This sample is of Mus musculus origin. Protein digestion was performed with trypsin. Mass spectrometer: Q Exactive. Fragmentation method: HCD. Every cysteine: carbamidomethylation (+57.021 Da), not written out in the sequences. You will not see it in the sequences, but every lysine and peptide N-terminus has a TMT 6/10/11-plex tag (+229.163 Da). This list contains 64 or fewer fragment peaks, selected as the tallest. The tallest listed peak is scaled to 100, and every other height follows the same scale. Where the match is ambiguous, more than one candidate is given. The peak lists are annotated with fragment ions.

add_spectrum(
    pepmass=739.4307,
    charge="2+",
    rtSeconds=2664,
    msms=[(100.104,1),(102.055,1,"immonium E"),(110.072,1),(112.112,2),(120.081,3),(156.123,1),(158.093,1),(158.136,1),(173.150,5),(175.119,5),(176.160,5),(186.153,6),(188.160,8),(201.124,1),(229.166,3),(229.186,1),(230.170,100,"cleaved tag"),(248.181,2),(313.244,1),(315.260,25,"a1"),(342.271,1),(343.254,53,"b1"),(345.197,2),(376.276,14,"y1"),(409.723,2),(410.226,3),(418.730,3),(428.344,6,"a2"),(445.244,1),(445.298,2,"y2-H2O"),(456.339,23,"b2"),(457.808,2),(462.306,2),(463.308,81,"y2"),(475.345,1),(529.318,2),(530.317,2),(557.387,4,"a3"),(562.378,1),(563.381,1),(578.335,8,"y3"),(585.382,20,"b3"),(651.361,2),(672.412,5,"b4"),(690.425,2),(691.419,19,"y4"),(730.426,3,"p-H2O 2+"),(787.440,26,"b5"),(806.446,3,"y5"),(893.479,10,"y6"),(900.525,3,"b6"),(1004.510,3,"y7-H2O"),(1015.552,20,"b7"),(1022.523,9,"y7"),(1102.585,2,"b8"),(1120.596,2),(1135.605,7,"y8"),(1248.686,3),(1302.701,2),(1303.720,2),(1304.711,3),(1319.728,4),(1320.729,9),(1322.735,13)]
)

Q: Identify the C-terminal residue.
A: Lysine, i.e. K.

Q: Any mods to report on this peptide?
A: Yes. Mods: deamidation on N7.

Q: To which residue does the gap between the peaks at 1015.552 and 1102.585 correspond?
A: The gap equals 87.033 and corresponds to serine (S), which has a residue mass of 87.032.

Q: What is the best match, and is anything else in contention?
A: {"LIESDLN[Deamidated]SK": "99%"}

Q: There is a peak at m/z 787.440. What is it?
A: Ion b5 is the peak at m/z 787.440: the first 5 residues (LIESD), charge 1+.

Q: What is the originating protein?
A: Protein phosphatase 1 regulatory subunit 12B (Ppp1r12b, Q8BG95), residues 318 to 326.

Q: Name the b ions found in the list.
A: b1, b2, b3, b4, b5, b6, b7 and b8.